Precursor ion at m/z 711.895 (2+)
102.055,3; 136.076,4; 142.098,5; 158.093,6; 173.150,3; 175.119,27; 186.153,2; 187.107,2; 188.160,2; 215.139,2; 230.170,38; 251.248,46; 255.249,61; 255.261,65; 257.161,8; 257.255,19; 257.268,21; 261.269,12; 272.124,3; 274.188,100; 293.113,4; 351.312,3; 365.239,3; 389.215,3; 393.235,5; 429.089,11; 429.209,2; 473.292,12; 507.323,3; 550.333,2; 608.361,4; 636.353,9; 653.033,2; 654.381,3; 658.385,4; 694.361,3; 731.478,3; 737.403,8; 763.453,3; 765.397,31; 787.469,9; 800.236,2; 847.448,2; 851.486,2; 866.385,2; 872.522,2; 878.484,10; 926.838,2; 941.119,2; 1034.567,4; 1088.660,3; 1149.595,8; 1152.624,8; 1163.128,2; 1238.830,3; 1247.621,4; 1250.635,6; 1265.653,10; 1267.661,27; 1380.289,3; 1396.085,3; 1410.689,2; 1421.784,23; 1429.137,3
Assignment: DK(tmt)YEIVGDVR
Probability correct: 99%
Modifications: a TMT 6/10/11-plex tag on K2 | Intensity explained: 42% | Backbone bonds with an ion: 8 of 9 | Neutral mass: 1421.775 Da
Ion assignments:
102.055	imm(E)
136.076	imm(Y)
158.093	y1-NH3
175.119	y1
230.170	tag ion
257.161	y2-NH3
272.124	VGD internal
274.188	y2
389.215	y3
429.209	y4-NH3
473.292	b2
608.361	a3
636.353	b3
654.381	y9++
658.385	y6
737.403	a4
763.453	K(tmt)YEI internal
765.397	b4
878.484	b5
1034.567	b7
1149.595	b8

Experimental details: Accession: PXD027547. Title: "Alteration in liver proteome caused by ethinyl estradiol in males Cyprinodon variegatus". Taxonomy: Cyprinodon variegatus. Sample conditions: run type: fraction series; material: liver; sex: male; TMT mix: 5 ethinyl estradiol 100 ng/L pools and 5 solvent control (DMSO) pools; time: 7 days exposure. The digest was prepared with trypsin. Instrument = LTQ Orbitrap Elite.